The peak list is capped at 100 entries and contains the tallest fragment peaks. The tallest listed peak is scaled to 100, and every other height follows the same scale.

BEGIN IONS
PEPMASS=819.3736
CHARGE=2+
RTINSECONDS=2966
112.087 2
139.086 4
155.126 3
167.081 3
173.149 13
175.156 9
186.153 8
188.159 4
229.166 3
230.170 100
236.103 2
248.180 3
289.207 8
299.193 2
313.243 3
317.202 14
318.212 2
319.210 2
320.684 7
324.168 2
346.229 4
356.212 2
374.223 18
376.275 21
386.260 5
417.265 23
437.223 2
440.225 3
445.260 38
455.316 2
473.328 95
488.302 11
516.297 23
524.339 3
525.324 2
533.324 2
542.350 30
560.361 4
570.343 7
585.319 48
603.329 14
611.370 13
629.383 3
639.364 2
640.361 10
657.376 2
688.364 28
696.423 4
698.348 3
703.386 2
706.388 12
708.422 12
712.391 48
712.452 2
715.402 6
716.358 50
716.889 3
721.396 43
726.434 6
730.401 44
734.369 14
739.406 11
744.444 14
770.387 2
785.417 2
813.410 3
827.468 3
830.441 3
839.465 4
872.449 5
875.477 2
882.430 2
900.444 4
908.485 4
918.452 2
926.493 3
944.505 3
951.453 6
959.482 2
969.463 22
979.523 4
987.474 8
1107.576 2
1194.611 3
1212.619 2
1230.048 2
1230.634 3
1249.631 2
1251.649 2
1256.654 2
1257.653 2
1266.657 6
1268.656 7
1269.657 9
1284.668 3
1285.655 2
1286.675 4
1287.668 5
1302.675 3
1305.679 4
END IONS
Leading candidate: [+229.1629]-SGAAS[+79.9663]MPSS[+79.9663]PK[+229.1629]
P(correct): 0.60
Alternatives: [+229.1629]-SGAASMPS[+79.9663]S[+79.9663]PK[+229.1629] 0.35
Protein: Pleckstrin homology-like domain family B member 2 (PHLDB2, Q86SQ0)
Organism: Homo sapiens
Observed mass: 1636.733 Da
Explained peaks (top candidate): intact tag at 230.170, a1 at 289.207, b1 at 317.202, a2 at 346.229, b2-H2O at 356.212, b2 at 374.223, y1 at 376.275, a3 at 417.265, b3 at 445.260, y2-H2O at 455.316, y2 at 473.328, a4 at 488.302, b4 at 516.297, y3-H3PO4 at 542.350, b5-H3PO4 at 585.319, y4-H3PO4 at 629.383, b6-H3PO4 at 716.358, y5-H3PO4 at 726.434, parent-H3PO4^2 at 770.387, b7-H3PO4 at 813.410, b8-H3PO4 at 900.444

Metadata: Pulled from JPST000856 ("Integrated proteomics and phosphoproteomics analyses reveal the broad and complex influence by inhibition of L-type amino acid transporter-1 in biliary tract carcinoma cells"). This sample is of Homo sapiens origin. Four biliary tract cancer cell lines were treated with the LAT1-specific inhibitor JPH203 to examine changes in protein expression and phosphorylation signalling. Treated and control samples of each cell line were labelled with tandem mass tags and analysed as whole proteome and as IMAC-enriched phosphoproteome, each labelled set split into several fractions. Conditions of this sample: strain: HuCCT1; material: biliary tract cancer cells; extract: IMAC phosphopeptide enrichment. Enzyme used for proteolysis: trypsin. Spectra were acquired on Q Exactive.